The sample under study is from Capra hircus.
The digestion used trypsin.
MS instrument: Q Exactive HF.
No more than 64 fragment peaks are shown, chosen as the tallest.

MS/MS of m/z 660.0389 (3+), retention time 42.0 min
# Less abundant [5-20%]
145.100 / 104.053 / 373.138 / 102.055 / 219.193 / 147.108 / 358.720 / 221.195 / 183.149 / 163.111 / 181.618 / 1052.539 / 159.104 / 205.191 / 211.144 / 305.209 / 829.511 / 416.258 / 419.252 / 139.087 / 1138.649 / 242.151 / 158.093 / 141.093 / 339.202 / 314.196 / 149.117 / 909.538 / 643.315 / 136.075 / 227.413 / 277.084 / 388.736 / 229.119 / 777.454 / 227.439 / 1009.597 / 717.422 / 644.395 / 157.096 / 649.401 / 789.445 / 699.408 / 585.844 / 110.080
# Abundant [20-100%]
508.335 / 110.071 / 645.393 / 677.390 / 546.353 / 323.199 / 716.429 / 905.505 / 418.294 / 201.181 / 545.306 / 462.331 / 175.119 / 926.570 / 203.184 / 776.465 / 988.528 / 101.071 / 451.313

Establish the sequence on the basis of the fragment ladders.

Precursor m/z 660.0389 at 3+ works out to 1977.095 Da neutral mass.

Reading the y ions from the C-terminus, with water plus a proton (19.018) as the start:
y1 451.313: +432.295 = K(+304.21)
y2 645.393: +194.080 = H(+57.02)
y3 716.429: +71.036 = A
y4 829.511: +113.082 = L/I
y5 926.570: +97.059 = P
Whole peptide (MH+) minus the last y ion: 1051.53 = residues left unassigned

The b series is read from the N-terminus and starts from a proton (1.007):
b1 418.294: +417.287 = L/I with the terminal +304.21
b2 546.353: +128.059 = Q
b3 677.390: +131.037 = M
b4 776.465: +99.075 = V
b5 905.505: +129.040 = E
b6 1052.539: +147.034 = M(+15.99)

The spectrum matches (itraq8)-LQMVEM(ox)PLAH(cam)K(itraq8), whose calculated mass is 1977.100 Da. Note that the steps do not separate L from I.

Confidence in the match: highly likely, 90%
Peaks accounted for: 101.07 Imm-Q | 102.06 Imm-E | 104.05 Imm-M | 110.07 Imm-H | 183.15 int PL-CO | 211.14 int PL | 229.12 int VE | 277.08 int EM(ox) | 305.21 intact tag | 323.20 y2(2+) | 358.72 y3(2+) | 418.29 b1 | 451.31 y1 | 546.35 b2 | 645.39 y2 | 649.40 a3 | 677.39 b3 | 699.41 y3-NH3 | 716.43 y3 | 776.47 b4 | 829.51 y4 | 905.51 b5 | 909.54 y5-NH3 | 926.57 y5 | 1009.60 y6-CH4SO | 1052.54 b6 | 1138.65 y7-CH4SO